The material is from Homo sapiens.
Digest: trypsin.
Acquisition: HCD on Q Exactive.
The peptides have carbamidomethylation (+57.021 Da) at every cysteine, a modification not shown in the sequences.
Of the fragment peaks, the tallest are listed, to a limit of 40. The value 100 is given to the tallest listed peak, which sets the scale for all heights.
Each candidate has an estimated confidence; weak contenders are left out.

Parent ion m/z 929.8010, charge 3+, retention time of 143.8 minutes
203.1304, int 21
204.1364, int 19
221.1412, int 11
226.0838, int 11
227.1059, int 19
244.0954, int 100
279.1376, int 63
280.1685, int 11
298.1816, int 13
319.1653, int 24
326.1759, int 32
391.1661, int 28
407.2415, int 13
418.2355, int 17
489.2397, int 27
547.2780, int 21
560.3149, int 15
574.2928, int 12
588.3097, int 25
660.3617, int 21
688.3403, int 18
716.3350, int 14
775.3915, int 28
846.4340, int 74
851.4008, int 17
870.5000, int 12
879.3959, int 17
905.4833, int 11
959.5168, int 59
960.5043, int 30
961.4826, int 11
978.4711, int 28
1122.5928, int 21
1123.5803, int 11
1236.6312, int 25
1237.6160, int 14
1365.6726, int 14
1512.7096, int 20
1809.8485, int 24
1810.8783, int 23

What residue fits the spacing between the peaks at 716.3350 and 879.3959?
Taking the difference yields 163.0609, in agreement with tyrosine (Y), residue mass 163.0633.

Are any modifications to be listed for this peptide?
No, there is none to report.

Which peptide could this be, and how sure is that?
#1 DQFPEVYVPTVFENYIADIEVDGK (99%)

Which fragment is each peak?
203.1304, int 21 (?)
204.1364, int 19 (y2)
221.1412, int 11 (?)
226.0838, int 11 (b2-H2O)
227.1059, int 19 (int PE)
244.0954, int 100 (b2)
279.1376, int 63 (?)
280.1685, int 11 (int VPT-H2O)
298.1816, int 13 (int VPT)
319.1653, int 24 (y3)
326.1759, int 32 (int PEV)
391.1661, int 28 (b3)
407.2415, int 13 (?)
418.2355, int 17 (y4)
489.2397, int 27 (int PEVY)
547.2780, int 21 (y5)
560.3149, int 15 (?)
574.2928, int 12 (int PTVFE)
588.3097, int 25 (int PEVYV)
660.3617, int 21 (y6)
688.3403, int 18 (a6)
716.3350, int 14 (b6)
775.3915, int 28 (y7)
846.4340, int 74 (y8)
851.4008, int 17 (a7)
870.5000, int 12 (?)
879.3959, int 17 (b7)
905.4833, int 11 (?)
959.5168, int 59 (y9)
960.5043, int 30 (?)
961.4826, int 11 (?)
978.4711, int 28 (b8)
1122.5928, int 21 (y10)
1123.5803, int 11 (?)
1236.6312, int 25 (y11)
1237.6160, int 14 (?)
1365.6726, int 14 (y12)
1512.7096, int 20 (?)
1809.8485, int 24 (?)
1810.8783, int 23 (?)

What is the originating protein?
Rho-related GTP-binding protein RhoC (RHOC, P08134), residues 28 to 51.